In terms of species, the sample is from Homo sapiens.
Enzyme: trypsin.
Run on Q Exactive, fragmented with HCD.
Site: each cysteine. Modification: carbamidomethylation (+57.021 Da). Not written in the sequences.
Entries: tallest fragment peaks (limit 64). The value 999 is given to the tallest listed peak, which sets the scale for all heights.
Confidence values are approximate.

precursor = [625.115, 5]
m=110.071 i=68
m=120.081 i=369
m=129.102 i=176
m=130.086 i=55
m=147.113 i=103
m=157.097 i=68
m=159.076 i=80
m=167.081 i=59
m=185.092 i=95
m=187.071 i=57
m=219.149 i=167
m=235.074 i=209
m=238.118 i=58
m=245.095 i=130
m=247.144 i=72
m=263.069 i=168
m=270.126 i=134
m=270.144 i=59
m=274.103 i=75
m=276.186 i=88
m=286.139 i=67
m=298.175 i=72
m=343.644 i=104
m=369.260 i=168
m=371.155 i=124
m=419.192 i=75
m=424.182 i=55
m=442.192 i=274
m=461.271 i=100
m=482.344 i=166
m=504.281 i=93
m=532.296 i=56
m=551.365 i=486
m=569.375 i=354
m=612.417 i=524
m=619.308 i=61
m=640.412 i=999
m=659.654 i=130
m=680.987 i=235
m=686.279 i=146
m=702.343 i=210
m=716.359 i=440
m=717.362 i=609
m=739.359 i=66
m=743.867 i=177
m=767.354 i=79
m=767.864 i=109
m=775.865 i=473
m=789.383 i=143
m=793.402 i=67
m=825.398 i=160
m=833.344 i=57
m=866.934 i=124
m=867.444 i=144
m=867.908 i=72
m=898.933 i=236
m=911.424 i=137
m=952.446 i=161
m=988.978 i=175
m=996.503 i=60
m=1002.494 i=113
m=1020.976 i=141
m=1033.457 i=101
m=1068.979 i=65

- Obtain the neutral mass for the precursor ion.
  It is 3120.539 Da, since (m/z − 1.00728) × 5 gives that value.

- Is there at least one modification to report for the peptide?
  Yes. Reportable: oxidation on M13 and oxidation on M16.

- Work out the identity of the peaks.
  immonium H 110.071 | b2-17^2 120.081 | y1-18 129.102 | y1-17 130.086 | y1 147.113 | int(GV) 157.097 | int(SA) 159.076 | int(PS-18) 167.081 | int(PS) 185.092 | int(AD) 187.071 | int(FV-28) 219.149 | int(PM(+15.99)) 245.095 | int(FV) 247.144 | int(SAD) 274.103 | b5-18^2 276.186 | b3 369.260 | int(PSAD) 371.155 | int(PSADA) 442.192 | y4 461.271 | b4 482.344 | b11-18^2 532.296 | b5-18 551.365 | b5 569.375 | a6 612.417 | b6 640.412 | y17^3 680.987 | y12^2 702.343 | y6 739.359 | y13-64^2 743.867 | y13-17^2 767.354 | y13^2 775.865 | y14-64^2 793.402 | y14^2 825.398 | y15-64^2 866.934 | y15^2 898.933 | y17-64^2 988.978 | y8 996.503 | y17^2 1020.976

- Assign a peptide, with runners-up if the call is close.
  RVIISAPSADAPM(+15.99)FVM(+15.99)GVNHEKYDNSLK
ID confidence: 0.99